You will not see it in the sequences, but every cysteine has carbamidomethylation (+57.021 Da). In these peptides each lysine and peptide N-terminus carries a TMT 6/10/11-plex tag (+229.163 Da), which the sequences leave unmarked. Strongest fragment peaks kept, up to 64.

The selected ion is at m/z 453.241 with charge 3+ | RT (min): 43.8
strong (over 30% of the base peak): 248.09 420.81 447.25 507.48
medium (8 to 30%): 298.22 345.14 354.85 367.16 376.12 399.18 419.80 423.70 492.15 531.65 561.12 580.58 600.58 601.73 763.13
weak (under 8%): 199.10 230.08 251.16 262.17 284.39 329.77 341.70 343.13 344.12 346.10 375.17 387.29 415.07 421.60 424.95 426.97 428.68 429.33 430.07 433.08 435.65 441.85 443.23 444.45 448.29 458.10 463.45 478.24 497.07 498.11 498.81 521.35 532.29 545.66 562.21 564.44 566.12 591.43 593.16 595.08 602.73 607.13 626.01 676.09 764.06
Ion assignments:
ion	m/z
y3	375.17
y4	561.12
y5	676.09
y6	763.13
y8^2	507.48
b1	345.14
b2	458.10
b3	595.08
b3^2	298.22
b4^2	341.70
b5^2	399.18
b6^2	492.15
parent-H2O^3	447.25
y4 13C	562.21
y6 13C	764.06
Interpretation: DLHSDWLSR (confident)
Modified residues: only the fixed ones | Formula: C57[13C]4H93N16[15N]O18 | Calculated monoisotopic mass: 1356.6989 Da | Matched intensity: 42% | Bonds covered: 6 of 8 | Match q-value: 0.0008 | From protein: N(4)-(beta-N-acetylglucosaminyl)-L-asparaginase (Aga, Q64191) | Position in protein: 153-161 | Order not fixed by the main ion series: L7-R9

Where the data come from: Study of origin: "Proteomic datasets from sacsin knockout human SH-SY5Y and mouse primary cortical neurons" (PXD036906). Sample from Mus musculus. Digestion of the proteins employed trypsin. The method of fragmentation was CID. Fragment tolerance: 0.5 m/z.